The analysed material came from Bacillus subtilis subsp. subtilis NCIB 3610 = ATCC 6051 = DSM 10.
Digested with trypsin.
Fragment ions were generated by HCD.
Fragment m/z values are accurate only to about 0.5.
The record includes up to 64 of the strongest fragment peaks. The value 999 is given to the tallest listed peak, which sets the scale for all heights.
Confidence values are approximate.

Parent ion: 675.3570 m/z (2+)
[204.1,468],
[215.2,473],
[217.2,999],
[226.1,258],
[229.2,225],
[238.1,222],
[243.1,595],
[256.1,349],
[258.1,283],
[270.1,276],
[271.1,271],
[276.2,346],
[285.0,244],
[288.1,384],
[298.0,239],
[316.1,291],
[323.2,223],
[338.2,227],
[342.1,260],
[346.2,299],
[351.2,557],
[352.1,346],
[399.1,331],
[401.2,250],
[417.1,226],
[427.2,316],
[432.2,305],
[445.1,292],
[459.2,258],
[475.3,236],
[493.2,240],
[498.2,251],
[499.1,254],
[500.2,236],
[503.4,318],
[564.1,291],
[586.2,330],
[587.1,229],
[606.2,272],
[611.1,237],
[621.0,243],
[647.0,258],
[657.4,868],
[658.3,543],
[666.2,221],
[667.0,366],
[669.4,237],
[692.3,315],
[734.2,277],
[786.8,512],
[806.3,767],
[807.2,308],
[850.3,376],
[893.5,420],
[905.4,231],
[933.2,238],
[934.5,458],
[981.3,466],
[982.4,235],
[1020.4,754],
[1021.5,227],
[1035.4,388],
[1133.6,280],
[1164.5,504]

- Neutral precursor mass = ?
  The m/z less the proton mass (1.00728), all multiplied by 2, is 1348.699 Da.

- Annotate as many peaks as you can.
    288.1 y2+
  401.2 y3+
  564.1 y4+
  692.3 y5+
  806.3 y6+
  905.4 y7+
  1020.4 y8+
  1133.6 y9+
  217.2 b2+
  445.1 b4+
  270.1 y2-H2O+
  427.2 b4-H2O+
  417.1 a4+
  666.2 precursor-H2O++
  807.2 y6+ M+1
  1021.5 y8+ M+1

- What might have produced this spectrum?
  SELDVNQYLIR
Reliability: 99%

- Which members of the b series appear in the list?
  b2 and b4.

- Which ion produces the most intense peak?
  m/z 217.2 is assigned as b2+, that is, the first 2 residues (SE), charge 1+.